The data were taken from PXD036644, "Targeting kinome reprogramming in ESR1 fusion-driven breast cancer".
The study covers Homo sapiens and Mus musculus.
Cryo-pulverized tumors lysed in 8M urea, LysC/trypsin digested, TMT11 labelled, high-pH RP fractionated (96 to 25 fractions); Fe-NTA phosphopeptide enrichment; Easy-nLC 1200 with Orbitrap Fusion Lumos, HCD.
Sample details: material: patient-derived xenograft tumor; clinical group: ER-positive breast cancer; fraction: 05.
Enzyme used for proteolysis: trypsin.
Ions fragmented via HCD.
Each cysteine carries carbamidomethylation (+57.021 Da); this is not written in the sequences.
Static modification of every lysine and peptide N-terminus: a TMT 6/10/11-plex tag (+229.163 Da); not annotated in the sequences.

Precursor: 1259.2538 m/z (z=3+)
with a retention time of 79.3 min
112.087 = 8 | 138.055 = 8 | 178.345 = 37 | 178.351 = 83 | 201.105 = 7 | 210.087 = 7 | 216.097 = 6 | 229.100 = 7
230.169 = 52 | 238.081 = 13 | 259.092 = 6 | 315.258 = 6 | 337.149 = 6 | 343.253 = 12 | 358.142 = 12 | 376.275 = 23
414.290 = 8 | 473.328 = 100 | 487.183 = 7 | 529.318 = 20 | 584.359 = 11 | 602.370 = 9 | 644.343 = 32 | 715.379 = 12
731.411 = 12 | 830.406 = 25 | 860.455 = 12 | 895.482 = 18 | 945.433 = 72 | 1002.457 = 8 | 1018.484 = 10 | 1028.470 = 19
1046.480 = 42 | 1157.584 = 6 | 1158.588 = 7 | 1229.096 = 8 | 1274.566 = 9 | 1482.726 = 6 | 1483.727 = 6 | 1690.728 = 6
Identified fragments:
376.275  y1 +K
473.328  y2 +P
602.370  y3 +E
731.411  y4 +E
860.455  y5 +E
343.253  b1 +L
414.290  b2 +A
529.318  b3 +D
644.343  b4 +D
715.379  b5 +A
830.406  b6 +D
945.433  b7 +D
1046.480  b8 +T
1274.566  b10 +PM
1690.728  b14
584.359  y3-H2O
1028.470  b8-H2O
315.258  a1
1018.484  a8
201.105  PM-CO internal
216.097  NT internal
229.100  PM internal
259.092  EE internal
358.142  PME internal
487.183  PMEE internal
230.169  cleaved tag
Best match: LADDADDTPMEESALQNTNNANGIWEEEPK (confidence 0.99)
Molecular formula: C153[13C]8H249N39[15N]2O61S; Bond coverage: 15 of 29; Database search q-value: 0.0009; Precursor neutral mass: 3774.740 Da; Residues the ladder does not order: P9-M10, E11-A14, L15-W25